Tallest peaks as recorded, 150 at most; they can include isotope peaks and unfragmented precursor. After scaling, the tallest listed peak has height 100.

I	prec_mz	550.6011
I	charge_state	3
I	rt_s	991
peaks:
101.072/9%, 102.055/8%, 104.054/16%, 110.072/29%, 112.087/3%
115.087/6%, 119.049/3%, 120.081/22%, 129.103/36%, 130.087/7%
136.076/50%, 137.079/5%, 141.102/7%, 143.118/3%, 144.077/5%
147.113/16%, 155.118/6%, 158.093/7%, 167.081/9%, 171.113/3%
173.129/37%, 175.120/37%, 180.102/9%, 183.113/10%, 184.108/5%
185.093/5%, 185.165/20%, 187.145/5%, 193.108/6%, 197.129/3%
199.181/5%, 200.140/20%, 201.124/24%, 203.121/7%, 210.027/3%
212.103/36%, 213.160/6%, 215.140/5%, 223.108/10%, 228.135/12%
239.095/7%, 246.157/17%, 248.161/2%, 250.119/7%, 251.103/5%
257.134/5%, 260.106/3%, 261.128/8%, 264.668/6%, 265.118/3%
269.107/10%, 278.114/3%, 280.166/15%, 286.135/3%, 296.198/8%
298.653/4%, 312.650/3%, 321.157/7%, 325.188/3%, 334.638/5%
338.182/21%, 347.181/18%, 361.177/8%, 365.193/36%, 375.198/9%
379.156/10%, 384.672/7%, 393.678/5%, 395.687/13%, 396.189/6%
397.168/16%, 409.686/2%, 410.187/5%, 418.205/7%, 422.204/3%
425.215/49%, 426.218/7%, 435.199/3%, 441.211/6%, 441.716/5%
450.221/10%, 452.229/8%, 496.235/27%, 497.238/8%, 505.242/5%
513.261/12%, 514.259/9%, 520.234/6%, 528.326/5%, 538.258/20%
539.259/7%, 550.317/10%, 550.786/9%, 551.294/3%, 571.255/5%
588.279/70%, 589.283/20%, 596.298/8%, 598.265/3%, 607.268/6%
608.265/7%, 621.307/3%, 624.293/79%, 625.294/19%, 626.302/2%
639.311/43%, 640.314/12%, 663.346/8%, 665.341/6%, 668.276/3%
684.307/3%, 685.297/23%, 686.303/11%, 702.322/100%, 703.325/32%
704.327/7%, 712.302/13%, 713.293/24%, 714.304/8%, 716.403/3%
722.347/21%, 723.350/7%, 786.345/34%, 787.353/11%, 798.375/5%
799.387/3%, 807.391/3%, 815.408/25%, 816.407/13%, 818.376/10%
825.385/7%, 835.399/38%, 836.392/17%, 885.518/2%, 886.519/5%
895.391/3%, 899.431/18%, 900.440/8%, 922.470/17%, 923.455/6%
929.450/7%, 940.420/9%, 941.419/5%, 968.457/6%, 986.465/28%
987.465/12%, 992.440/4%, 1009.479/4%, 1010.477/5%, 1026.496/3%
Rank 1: NIHMQPNINYSYR
Reliability: very strong
Mods: none
Formula: C72H108N22O21S
Calculated monoisotopic mass: 1648.7780 Da
Mass error: +2.1 ppm
Matched intensity: 49%
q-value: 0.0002
Protein: Phospholipid scramblase (PLSCR, Q8IJH8)
Organism: Plasmodium falciparum
Fragment assignments: 101.07 is immonium Q, 104.05 is immonium M, 110.07 is immonium H, 112.09 is immonium R-NH3, 136.08 is immonium Y, 137.08 is immonium Y M+1, 158.09 is y1-NH3, 175.12 is y1, 184.11 is int(PN-CO), 200.14 is a2, 212.10 is int(PN), 223.11 is int(YS-CO), 228.14 is b2, 250.12 is int(NY-CO), 251.10 is int(YS), 260.11 is int(MQ), 269.11 is int(HM), 278.11 is int(NY), 312.65 is b5 2+, 321.16 is y2-NH3, 325.19 is int(PNI), 338.18 is y2, 347.18 is b3-H2O, 361.18 is b6 2+, 365.19 is b3, 397.17 is int(HMQ), 409.69 is b7-NH3 2+, 425.22 is y3, 426.22 is y3 M+1, 496.24 is b4, 497.24 is b4 M+1, 505.24 is y8-NH3 2+, 571.26 is y4-NH3, 588.28 is y4, 589.28 is y4 M+1, 596.30 is a5, 607.27 is b5-NH3, 624.29 is b5, 625.29 is b5 M+1, 626.30 is b5 M+2, 684.31 is y5-H2O, 685.30 is y5-NH3, 686.30 is y5-NH3 M+1, 702.32 is y5, 703.33 is y5 M+1, 704.33 is y5 M+2, 798.38 is y6-NH3, 815.41 is y6, 816.41 is y6 M+1, 929.45 is y7, 1009.48 is y8-NH3, 1010.48 is y8-NH3 M+1, 1026.50 is y8

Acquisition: Sample from Plasmodium falciparum 3D7. Recorded for this sample: strain: 3D7; material: gametocytes; extract: acid-extracted histones, in-gel digest. Protease used: trypsin. The instrument was Q Exactive Plus.